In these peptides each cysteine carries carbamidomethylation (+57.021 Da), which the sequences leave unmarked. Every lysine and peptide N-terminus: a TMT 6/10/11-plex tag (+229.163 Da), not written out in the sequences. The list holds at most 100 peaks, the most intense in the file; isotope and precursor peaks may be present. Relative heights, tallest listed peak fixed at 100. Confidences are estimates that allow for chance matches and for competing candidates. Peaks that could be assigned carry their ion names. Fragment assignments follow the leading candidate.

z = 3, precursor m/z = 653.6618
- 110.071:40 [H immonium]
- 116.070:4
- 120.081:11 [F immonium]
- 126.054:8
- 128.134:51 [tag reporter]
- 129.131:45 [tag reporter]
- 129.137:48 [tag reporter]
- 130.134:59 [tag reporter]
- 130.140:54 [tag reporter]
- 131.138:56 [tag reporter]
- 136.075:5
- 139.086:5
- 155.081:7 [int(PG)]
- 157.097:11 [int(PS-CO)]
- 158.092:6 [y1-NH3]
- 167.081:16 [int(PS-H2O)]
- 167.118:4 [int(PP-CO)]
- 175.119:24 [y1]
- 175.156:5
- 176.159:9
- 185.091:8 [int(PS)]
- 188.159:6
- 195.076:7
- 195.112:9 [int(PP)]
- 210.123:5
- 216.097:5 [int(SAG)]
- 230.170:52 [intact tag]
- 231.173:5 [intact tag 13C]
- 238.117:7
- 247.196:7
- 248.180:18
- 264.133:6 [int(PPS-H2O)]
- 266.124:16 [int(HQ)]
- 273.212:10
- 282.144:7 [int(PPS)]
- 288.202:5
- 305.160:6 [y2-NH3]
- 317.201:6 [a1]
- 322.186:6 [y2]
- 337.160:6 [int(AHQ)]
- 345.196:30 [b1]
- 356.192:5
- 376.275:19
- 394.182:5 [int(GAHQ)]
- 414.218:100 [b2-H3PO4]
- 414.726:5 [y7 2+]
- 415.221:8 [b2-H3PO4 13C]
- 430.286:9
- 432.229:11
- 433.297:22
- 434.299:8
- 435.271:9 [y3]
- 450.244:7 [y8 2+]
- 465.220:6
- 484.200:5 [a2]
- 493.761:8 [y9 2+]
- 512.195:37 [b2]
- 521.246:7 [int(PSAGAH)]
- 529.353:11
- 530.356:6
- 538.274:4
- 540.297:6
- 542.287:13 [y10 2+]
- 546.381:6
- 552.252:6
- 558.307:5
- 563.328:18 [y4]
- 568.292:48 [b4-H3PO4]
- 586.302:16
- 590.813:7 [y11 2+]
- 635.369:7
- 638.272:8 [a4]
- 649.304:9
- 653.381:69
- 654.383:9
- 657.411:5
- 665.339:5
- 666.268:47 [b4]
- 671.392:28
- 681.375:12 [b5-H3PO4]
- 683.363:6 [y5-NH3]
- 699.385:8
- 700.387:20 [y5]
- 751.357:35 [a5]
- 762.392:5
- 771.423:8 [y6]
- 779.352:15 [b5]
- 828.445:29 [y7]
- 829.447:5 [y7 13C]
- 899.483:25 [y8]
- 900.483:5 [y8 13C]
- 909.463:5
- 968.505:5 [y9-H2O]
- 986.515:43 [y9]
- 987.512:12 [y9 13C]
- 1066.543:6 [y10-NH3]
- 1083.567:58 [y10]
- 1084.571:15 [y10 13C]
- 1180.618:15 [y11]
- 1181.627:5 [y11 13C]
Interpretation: DS[Phospho]PGIPPSAGAHQLFR (very strong, 99%)
Theoretical neutral mass: 1957.9614 Da | Precursor error: +1.1 ppm | Share of listed intensity explained: 76% | Backbone bonds with an ion: 14 of 15 | From protein: Ribosomal protein S6 kinase alpha-1 (RPS6KA1, Q15418) | Protein positions: 362-377 | Organism: Homo sapiens | Measured neutral mass: 1957.964 Da | Order taken from the database: P3-G4

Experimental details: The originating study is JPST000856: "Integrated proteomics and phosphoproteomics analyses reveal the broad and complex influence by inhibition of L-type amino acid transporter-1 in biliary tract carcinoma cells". The sample originates from Homo sapiens. Sample conditions: strain: KKU-213; material: biliary tract cancer cells; extract: IMAC phosphopeptide enrichment. Protein cleavage by trypsin. Instrument | Q Exactive.